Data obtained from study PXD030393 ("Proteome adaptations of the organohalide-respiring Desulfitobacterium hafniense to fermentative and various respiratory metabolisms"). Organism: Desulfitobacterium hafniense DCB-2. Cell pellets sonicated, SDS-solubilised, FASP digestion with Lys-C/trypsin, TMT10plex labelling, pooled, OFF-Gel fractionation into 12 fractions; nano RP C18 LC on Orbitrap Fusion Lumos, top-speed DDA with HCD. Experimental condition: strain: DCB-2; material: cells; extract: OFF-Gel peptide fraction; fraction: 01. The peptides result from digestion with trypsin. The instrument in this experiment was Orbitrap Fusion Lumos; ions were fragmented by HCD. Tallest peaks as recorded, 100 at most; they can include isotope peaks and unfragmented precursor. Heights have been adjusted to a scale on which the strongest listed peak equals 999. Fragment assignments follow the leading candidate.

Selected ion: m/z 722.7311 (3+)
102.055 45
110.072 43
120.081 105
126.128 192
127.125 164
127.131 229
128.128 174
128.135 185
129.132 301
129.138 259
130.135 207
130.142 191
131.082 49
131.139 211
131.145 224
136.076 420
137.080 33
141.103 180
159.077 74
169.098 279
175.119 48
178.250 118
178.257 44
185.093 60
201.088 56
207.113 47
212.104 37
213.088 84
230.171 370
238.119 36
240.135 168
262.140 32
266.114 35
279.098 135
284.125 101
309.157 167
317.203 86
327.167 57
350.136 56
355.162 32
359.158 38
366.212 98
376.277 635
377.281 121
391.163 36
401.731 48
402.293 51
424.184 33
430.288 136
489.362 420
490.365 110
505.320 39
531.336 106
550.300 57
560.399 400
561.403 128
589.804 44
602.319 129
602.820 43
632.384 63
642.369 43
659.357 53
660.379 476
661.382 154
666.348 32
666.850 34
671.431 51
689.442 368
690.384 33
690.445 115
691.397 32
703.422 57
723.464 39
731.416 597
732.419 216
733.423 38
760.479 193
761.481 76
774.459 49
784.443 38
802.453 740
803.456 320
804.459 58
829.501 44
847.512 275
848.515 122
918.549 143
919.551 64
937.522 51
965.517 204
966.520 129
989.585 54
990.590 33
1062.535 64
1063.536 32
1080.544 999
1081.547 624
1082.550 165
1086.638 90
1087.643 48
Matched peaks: y1 = 376.277 | y2 = 489.362 | y3 = 560.399 | y4 = 689.442 | y5 = 760.479 | y6 = 847.512 | y7 = 918.549 | y8 = 989.585 | y9 = 1086.638 | b1 = 317.203 | b2 = 430.288 | b3 = 531.336 | b4 = 660.379 | b5 = 731.416 | b6 = 802.453 | b7 = 965.517 | b8 = 1080.544 | y4-H2O = 671.431 | y6-H2O = 829.501 | b4-H2O = 642.369 | b6-H2O = 784.443 | b8-H2O = 1062.535 | a2 = 402.293 | a4 = 632.384 | a5 = 703.422 | a6 = 774.459 | a7 = 937.522 | int(AS-CO) = 131.082 | int(PA-CO) = 141.103 | int(AS) = 159.077 | int(PA) = 169.098 | int(DP-CO) = 185.093 | int(Q(deam)A) = 201.088 | int(DP) = 213.088 | int(PAA) = 240.135 | int(YD) = 279.098 | int(DPA) = 284.125 | int(PAAS) = 327.167 | int(AYD) = 350.136 | int(DPAA) = 355.162 | int(ASAE) = 359.158 | imm(E) = 102.055 | imm(Y) = 136.076 | whole tag = 230.171 | reporter ion = 126.128 | reporter ion = 127.125 | reporter ion = 127.131 | reporter ion = 128.128 | reporter ion = 128.135 | reporter ion = 129.132 | reporter ion = 129.138 | reporter ion = 130.135 | reporter ion = 130.142 | reporter ion = 131.139 | reporter ion = 131.145 | imm(Y) 13C = 137.080 | y1 13C = 377.281 | y2 13C = 490.365 | y3 13C = 561.403 | b4 13C = 661.382 | y4 13C = 690.445 | b5 13C = 732.419 | b5 13C2 = 733.423 | y5 13C = 761.481 | b6 13C = 803.456 | b6 13C2 = 804.459 | y6 13C = 848.515 | y7 13C = 919.551 | b7 13C = 966.520 | y8 13C = 990.590 | b8-H2O 13C = 1063.536 | b8 13C = 1081.547 | b8 13C2 = 1082.550 | y9 13C = 1087.643
Interpretation: (tmt)-SITQ(deam)AAYDPAASAEALK(tmt), probability 99%
PTMs: a TMT 6/10/11-plex tag on the N-terminus, deamidation on Q4 and a TMT 6/10/11-plex tag on K17
Theoretical neutral mass: 2165.1622 Da
Precursor mass error: +4.3 ppm
Intensity explained: 90%
Bond coverage: 16 of 16
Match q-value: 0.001
Protein match: 4-phytase (Dhaf_0453, B8G1Z7)
Protein positions: 344-360
Measured neutral mass: 2165.171 Da
Order not shown by the fragments: none